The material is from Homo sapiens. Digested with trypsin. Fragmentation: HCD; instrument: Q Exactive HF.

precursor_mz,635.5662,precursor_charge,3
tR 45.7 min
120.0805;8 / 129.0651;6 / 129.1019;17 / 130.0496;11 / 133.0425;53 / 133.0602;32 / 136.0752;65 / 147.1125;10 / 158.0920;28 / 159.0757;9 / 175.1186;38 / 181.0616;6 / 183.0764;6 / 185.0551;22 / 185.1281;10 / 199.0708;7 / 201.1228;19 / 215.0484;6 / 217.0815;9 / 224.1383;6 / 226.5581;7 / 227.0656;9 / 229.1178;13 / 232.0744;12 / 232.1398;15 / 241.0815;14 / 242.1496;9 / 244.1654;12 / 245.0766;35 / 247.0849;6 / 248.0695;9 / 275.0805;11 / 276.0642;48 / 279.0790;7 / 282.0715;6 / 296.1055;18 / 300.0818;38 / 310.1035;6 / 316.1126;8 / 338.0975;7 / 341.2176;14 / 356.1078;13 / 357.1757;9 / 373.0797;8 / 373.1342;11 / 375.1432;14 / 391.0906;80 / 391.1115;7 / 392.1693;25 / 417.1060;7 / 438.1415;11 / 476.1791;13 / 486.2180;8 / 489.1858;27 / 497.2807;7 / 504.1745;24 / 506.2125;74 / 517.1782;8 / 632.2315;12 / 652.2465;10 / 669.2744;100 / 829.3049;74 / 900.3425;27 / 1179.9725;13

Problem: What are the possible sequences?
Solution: DC[Carbamidomethyl]DLQEDEAC[Carbamidomethyl]YNC[Carbamidomethyl]GR - very strong

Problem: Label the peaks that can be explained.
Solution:
* 133.04 = immonium C(cam)
* 136.08 = immonium Y
* 158.09 = y1-NH3+
* 175.12 = y1+
* 201.12 = internal DL-CO
* 217.08 = internal ED-CO
* 227.07 = internal ED-H2O
* 229.12 = internal DL
* 232.07 = internal AC[Carbamidomethyl]
* 232.14 = y2+
* 242.15 = internal LQ
* 245.08 = internal ED
* 247.08 = internal NC[Carbamidomethyl]-CO
* 248.07 = a2+
* 275.08 = internal NC[Carbamidomethyl]
* 276.06 = b2+
* 316.11 = internal DEA
* 357.18 = internal DLQ
* 373.08 = b3-H2O+
* 373.13 = internal QED
* 375.14 = y3-NH3+
* 391.09 = b3+
* 392.17 = y3+
* 438.14 = internal C[Carbamidomethyl]YN
* 476.18 = a4+
* 486.22 = internal DLQE
* 489.19 = y4-NH3+
* 504.17 = b4+
* 506.21 = y4+
* 632.23 = b5+
* 652.25 = y5-NH3+
* 669.27 = y5+
* 829.30 = y6+
* 900.34 = y7+

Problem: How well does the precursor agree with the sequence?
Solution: Theoretical m/z 635.5663; mass error -0.2 ppm.

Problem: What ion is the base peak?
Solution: m/z 669.2744 is due to y5+, that is, the last 5 residues (YNCGR), charge 1+.